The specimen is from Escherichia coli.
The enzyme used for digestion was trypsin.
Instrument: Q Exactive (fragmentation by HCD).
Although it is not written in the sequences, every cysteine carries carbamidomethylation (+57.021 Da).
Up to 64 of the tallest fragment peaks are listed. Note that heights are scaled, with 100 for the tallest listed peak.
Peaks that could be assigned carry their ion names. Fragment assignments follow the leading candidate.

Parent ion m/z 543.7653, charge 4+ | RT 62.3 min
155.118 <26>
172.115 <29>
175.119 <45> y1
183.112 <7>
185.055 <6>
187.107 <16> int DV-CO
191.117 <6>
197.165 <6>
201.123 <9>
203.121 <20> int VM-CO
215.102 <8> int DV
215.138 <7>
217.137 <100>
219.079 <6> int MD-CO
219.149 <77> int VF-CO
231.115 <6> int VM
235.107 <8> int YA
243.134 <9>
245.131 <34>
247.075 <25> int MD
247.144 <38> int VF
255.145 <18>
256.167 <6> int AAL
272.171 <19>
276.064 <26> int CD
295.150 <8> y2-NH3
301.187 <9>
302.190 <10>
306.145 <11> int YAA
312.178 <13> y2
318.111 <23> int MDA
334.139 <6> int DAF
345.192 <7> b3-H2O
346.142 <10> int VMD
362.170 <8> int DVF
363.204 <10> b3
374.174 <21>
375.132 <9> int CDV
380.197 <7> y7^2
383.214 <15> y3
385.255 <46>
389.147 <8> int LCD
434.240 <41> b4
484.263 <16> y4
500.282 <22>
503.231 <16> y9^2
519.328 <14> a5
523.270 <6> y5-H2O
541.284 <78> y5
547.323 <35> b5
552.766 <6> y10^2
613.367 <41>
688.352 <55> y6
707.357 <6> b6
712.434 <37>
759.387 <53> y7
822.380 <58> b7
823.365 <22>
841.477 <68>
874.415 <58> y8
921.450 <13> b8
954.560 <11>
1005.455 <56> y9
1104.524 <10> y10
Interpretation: KYAALCDVFVMDAFGTAHR
Posterior probability: 99%
Modifications: only the fixed ones
Chemical formula: C97H146N26O27S2
Cleavages seen: 16 of 18
Observed mass: 2171.032 Da
Order not shown by the fragments: K1-A3
Probable co-eluting peptide: MLEVLDIPR [z=2] - b2 245.131, y2 272.171, b3 374.174, y3 385.255, y4 500.282, y5 613.367, y6 712.434, y7 841.477, y8 954.560